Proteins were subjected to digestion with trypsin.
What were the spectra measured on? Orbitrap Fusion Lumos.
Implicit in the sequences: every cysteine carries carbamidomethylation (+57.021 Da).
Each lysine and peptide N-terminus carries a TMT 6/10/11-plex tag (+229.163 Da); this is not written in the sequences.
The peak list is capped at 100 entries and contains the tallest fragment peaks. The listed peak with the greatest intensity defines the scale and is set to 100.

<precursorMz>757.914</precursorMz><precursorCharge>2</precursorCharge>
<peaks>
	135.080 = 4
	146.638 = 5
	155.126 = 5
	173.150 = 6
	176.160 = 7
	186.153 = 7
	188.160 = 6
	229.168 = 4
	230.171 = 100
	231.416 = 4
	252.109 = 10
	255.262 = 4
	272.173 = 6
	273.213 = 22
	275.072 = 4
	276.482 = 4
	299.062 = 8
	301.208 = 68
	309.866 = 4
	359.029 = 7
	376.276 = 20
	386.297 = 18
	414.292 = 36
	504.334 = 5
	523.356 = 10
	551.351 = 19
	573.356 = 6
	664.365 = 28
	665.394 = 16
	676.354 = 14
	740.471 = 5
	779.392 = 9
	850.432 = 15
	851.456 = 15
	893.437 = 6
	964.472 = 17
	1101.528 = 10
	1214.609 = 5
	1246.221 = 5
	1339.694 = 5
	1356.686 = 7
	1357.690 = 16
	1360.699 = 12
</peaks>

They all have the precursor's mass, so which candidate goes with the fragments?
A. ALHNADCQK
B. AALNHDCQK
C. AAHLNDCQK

A, ALHNADCQK.

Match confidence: very high
Ion assignments: 230.17: cleaved tag, 252.11: internal-HN, 273.21: a1, 301.21: b1, 376.28: y1, 386.30: a2, 414.29: b2, 504.33: y2, 523.36: a3, 551.35: b3, 664.37: y3, 665.39: b4, 779.39: y4, 850.43: y5, 851.46: b6, 964.47: y6, 1101.53: y7, 1214.61: y8